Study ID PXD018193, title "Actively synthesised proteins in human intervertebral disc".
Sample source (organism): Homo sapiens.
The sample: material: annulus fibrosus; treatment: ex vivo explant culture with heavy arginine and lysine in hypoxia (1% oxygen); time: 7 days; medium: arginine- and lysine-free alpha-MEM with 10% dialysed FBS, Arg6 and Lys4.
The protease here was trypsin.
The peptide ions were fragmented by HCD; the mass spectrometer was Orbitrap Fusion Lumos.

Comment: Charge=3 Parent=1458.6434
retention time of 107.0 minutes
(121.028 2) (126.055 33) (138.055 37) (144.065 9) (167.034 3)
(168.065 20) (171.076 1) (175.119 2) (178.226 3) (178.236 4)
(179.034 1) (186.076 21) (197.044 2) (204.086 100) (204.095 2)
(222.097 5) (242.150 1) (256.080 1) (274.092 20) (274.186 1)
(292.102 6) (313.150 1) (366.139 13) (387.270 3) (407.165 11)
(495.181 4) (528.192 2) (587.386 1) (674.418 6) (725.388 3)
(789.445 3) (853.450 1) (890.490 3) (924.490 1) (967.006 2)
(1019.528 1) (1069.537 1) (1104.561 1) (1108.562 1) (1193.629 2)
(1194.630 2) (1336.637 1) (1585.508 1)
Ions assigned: none
ID: no peptide assigned
Observed mass: 4372.908 Da